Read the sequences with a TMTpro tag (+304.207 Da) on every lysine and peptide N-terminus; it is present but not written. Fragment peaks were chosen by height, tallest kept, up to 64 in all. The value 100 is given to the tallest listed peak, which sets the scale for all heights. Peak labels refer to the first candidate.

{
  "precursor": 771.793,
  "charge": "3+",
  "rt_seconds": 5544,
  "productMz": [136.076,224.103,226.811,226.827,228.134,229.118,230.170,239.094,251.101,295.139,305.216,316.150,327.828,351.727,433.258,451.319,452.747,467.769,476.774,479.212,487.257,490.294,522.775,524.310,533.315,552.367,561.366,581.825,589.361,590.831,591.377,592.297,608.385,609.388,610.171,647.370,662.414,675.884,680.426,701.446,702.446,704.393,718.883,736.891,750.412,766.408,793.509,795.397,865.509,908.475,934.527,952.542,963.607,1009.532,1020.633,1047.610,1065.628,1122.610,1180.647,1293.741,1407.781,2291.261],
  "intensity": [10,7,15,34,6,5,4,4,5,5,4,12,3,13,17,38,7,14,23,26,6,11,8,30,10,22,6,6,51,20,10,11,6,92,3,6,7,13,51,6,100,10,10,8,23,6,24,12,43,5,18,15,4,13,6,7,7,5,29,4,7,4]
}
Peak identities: y1 +K 451.32, y2 +T 552.37, y3 +G 609.39, y4 +A 680.43, y5 +L 793.51, y7 +GL 963.61, y8 +G 1020.63, b2 +NA 490.29, b3 +V 589.36, b4 +I 702.45, b5 +Y 865.51, b6 +S 952.54, b7 +L 1065.63, b8 +D 1180.65, b9 +L 1293.74, b11 +GG 1407.78, y3-H2O 591.38, y4-H2O 662.41, b6-H2O 934.53, b7-H2O 1047.61, a3 561.37, int(LGG) 228.13, int(LD) 229.12, int(YS) 251.10, int(SLD) 316.15, int(YSLD) 479.21, imm(Y) 136.08, intact tag 305.22
Best match: NAVIYSLDLGGLLAGTK
How sure: firm
Mods: only the fixed ones | Elemental formula: C93[13C]14H179N21[15N]4O30 | Protein match: ATP-dependent Clp protease subunit (clpA, Q6MNG8) | Precursor neutral mass: 2312.357 Da | Residues whose order the peaks leave open: N1-A2

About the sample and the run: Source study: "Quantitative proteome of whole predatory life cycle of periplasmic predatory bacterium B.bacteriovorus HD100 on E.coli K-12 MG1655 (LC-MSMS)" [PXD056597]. The biological material was derived from Bdellovibrio bacteriovorus HD100. The sample: strain: HD100 and K-12 MG1655; material: cell pellet; genotype: wild type; medium: Ca/HEPES buffer. Cleaved with trypsin. Run on Orbitrap Fusion Lumos.